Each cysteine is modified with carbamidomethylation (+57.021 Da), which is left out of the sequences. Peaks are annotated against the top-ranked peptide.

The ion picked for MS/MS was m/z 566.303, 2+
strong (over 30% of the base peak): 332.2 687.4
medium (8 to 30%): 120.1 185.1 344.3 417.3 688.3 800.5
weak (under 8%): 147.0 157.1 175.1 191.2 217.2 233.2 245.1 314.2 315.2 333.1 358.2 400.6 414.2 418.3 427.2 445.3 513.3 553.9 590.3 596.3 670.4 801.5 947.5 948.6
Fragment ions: 687.4 [y6], 332.2 [b3], 120.1 [imm(F)], 688.3 [y6 isotope], 185.1 [b2], 417.3 [a4], 344.3 [y6++], 800.5 [y7], 947.5 [y8], 445.3 [b4], 314.2 [b3-H2O], 590.3 [y5], 670.4 [y6-NH3], 175.1 [y1], 427.2 [b4-H2O], 801.5 [y7 isotope], 948.6 [y8 isotope]
Assignment: SPFIPGCVVR (prob. 0.99)
Chemical formula: C51H82N14O13S
Calculated mass: 1130.5907 Da
Intensity explained: 86%
Bonds covered: 5 of 9
Protein: Inorganic pyrophosphatase (ppa, A0ABU5LV54)
Position in protein: 78-87
Stretches of unproven order: S1-P2, G6-V9

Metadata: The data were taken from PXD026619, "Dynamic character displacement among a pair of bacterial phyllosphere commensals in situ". The study covers Rhizobium sp. Leaf68 and Sphingomonas sp. Leaf257. The proteins underwent trypsin digestion. The instrument in this experiment was Orbitrap Fusion; ions were fragmented by HCD. Fragment m/z values are accurate only to about 0.5.